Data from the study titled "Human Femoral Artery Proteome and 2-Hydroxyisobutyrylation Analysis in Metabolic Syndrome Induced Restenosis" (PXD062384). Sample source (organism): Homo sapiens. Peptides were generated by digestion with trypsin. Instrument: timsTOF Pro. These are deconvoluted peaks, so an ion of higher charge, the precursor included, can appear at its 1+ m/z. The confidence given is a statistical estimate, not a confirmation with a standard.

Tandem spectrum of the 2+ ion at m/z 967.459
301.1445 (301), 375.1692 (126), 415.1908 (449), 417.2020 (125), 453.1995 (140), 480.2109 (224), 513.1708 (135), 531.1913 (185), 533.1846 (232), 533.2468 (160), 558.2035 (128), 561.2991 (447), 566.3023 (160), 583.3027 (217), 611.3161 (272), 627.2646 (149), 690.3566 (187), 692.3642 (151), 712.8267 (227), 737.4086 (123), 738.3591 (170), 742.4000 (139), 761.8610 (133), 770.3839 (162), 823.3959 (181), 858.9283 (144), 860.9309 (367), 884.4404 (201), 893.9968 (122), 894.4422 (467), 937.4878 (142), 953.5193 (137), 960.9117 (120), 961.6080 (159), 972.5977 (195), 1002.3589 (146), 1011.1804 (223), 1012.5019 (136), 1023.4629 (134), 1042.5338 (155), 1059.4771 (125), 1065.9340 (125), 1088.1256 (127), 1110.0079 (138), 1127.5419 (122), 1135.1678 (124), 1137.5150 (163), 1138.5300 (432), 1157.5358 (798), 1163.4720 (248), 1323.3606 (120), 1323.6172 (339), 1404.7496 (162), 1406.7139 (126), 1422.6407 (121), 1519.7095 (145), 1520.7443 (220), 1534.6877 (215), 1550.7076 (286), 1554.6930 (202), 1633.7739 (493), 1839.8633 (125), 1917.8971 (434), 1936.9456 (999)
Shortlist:
* NSVNPVWNEGFEWDLK (confidence 0.99)
Theoretical neutral mass: 1932.9006 Da
Matched intensity: 25%
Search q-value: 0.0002
Species: Homo sapiens
Peak annotations:
301.14,b3
415.19,b4
561.30,y4
611.32,b6
690.36,y5
894.44,y7
1023.46,y8
1137.52,y9
1323.62,y10
1422.64,y11
1519.71,y12
1633.77,y13